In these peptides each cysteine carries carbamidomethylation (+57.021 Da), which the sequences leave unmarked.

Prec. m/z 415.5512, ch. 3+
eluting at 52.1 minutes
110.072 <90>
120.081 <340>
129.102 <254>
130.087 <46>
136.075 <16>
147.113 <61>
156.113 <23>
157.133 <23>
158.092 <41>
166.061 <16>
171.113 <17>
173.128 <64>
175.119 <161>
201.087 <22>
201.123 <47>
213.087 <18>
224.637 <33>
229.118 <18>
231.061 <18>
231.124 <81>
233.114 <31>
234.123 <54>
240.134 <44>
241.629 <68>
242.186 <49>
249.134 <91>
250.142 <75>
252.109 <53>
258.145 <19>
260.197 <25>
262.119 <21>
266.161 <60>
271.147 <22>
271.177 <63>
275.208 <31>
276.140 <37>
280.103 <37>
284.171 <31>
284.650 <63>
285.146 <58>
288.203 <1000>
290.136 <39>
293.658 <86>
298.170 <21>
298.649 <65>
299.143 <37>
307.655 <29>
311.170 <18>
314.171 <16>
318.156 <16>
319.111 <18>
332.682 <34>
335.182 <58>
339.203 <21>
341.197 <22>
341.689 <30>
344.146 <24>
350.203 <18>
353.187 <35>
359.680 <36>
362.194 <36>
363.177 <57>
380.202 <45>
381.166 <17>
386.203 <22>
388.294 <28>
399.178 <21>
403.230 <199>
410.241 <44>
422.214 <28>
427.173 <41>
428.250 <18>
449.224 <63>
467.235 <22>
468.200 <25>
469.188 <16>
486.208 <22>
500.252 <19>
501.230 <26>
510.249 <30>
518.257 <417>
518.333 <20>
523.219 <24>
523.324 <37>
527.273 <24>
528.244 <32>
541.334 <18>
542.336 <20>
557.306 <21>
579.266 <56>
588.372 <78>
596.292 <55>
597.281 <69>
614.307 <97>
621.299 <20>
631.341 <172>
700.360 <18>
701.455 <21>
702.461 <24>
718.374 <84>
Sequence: KHNFSIDDLR, 0.99
Formula: C54H85N17O17
Theoretical neutral mass: 1243.6309 Da
Mass error: +0.7 ppm
Bonds covered: 8 of 9
Protein: protein-tyrosine-phosphatase (HCBAA847_0976, A0AAI8MM96)
Position in protein: 62-71
Protein's organism: Helicobacter cinaedi
Measured neutral mass: 1243.632 Da
Fragment matches: 110.07 [immonium H], 120.08 [immonium F], 158.09 [y1-NH3], 173.13 [int SI-CO], 175.12 [y1], 201.12 [int SI], 229.12 [int ID], 231.06 [int DD], 234.12 [int NF-CO], 249.13 [b2-NH3], 252.11 [int HN], 262.12 [int NF], 266.16 [b2], 271.18 [y2-NH3], 288.20 [y2], 298.65 [b5-H2O²⁺], 299.14 [b5-NH3²⁺], 307.66 [b5²⁺], 344.15 [int IDD], 362.19 [b3-H2O], 363.18 [b3-NH3], 380.20 [b3], 386.20 [y3-NH3], 399.18 [int HNF], 403.23 [y3], 486.21 [int HNFS], 500.25 [y4-H2O], 501.23 [y4-NH3], 510.25 [b4-NH3], 518.26 [y4], 527.27 [b4], 596.29 [b5-H2O], 597.28 [b5-NH3], 614.31 [b5], 631.34 [y5], 700.36 [y6-H2O], 718.37 [y6]
Another precursor seems to contribute: EKVAIIAELKK [z=3] - 147.11 [y1], 258.15 [b2], 275.21 [y2], 388.29 [y3], 428.25 [b4], 541.33 [b5], 588.37 [y5], 701.46 [y6]

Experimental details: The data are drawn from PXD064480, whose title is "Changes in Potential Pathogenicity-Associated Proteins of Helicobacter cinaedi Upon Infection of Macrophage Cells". Species of origin: Helicobacter cinaedi CCUG 18818 = ATCC BAA-847. The sample: strain: ATCC BAA-847. Proteolytic enzyme: trypsin. The spectra were recorded on Q Exactive HF.